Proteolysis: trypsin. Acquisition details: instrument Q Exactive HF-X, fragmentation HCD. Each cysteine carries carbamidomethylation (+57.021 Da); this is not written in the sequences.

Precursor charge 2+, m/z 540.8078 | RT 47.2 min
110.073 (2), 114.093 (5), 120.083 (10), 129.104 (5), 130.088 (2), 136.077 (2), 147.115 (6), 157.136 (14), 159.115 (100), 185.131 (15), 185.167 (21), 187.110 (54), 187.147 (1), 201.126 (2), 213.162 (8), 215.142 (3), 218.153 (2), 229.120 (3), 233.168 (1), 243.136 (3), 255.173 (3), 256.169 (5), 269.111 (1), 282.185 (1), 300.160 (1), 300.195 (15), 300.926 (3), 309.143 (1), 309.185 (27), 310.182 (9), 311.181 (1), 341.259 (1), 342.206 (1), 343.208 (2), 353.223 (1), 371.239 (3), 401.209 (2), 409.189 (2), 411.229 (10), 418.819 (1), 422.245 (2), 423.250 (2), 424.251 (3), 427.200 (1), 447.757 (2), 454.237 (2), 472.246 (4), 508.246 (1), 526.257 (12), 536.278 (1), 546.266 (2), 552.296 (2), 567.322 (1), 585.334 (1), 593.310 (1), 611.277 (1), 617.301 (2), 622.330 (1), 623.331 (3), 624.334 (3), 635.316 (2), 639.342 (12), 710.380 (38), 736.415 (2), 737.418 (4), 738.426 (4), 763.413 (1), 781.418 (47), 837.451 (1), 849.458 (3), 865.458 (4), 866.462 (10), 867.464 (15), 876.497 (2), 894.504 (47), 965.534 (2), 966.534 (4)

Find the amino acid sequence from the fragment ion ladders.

In neutral form, the 2+ precursor at m/z 540.8078 has a mass of 1079.601 Da.

y ladder from the C-terminus, baseline water + proton = 19.018:
y1 147.115: +128.097 = K
y2 310.182: +163.067 = Y
y3 411.229: +101.047 = T
y4 526.257: +115.028 = D
y5 639.342: +113.085 = L/I
y6 710.380: +71.038 = A
y7 781.418: +71.038 = A
y8 894.504: +113.086 = L/I
Interval from the last y ion to the full peptide (MH+): 186.10 = possibly S + V (order not shown)

b ladder as read from the N-terminus, with a proton (1.007) as the base:
b2 187.110: +186.103 = possibly S + V (order not shown)
b3 300.195: +113.085 = L/I

Result: [186.103]LAALDTYK, incomplete where a mass is shown. Any L could be I.

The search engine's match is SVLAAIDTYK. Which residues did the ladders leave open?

Gap 186.103 -> SV (186.100)
Total: 1079.586 Da calculated, 1079.601 Da from the precursor.

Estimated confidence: confident
Matched peaks:
129.104	y1-18
130.088	y1-17
136.077	imm. Y
147.115	y1
157.136	internal LA-28
159.115	a2
185.131	internal LA
185.167	internal VL-28
187.110	b2
201.126	internal ID-28
213.162	internal VL
229.120	internal ID
256.169	internal LAA
282.185	b3-18
300.160	internal AID
300.195	b3
310.182	y2
353.223	b4-18
401.209	internal AIDT
411.229	y3
447.757	y8(2+)
508.246	y4-18
526.257	y4
639.342	y5
710.380	y6
763.413	y7-18
781.418	y7
876.497	y8-18
894.504	y8